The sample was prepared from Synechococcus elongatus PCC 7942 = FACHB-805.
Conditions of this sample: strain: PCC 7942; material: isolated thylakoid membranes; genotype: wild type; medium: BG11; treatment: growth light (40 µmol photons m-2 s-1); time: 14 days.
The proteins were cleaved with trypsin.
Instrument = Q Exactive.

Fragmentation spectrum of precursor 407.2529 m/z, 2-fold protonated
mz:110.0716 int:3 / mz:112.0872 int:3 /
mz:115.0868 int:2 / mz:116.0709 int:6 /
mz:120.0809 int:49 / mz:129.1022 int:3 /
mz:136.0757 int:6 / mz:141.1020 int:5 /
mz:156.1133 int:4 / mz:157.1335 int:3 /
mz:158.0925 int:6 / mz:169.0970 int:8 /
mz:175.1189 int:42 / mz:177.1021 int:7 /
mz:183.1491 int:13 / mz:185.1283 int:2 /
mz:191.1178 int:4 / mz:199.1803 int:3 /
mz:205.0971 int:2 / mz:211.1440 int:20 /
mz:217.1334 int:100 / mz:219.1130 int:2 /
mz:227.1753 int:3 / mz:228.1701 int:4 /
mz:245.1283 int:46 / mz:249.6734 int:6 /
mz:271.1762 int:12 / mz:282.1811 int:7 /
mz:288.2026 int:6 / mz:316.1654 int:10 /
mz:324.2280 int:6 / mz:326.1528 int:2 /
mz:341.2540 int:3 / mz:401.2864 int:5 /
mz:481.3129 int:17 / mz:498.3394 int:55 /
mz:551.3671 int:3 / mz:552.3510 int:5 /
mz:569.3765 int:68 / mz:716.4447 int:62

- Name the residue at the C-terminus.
  Arginine [R].

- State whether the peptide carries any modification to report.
  None to report.

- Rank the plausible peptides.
  PFAPLLR
P(correct): 99%

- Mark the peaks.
  - 217.1334: a2
- 569.3765: y5
- 716.4447: y6
- 498.3394: y4
- 120.0809: immonium F
- 245.1283: b2
- 175.1189: y1
- 211.1440: internal PL
- 481.3129: y4-NH3
- 183.1491: internal PL-CO
- 271.1762: y2-NH3
- 316.1654: b3
- 169.0970: internal AP
- 282.1811: internal APL
- 324.2280: internal PLL
- 288.2026: y2
- 158.0925: y1-NH3
- 249.6734: y4^2+
- 552.3510: y5-NH3
- 141.1020: internal AP-CO
- 401.2864: y3
- 191.1178: internal FA-CO
- 112.0872: immonium R-NH3
- 199.1803: internal LL-CO
- 227.1753: internal LL
- 219.1130: internal FA

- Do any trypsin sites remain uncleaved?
  Missed cleavages: none.

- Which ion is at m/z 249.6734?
  The ion y4^2+ gives the peak at m/z 249.6734; it corresponds to the last 4 residues (PLLR), charge 2+.

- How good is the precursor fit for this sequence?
  Expected m/z 407.2527; deviation +0.5 ppm.

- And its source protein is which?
  Oligopeptide-binding protein of oligopeptide ABC transporter (Synpcc7942_1169, Q31P20), residues 161 to 167 (other genes whose proteins hold it: 1).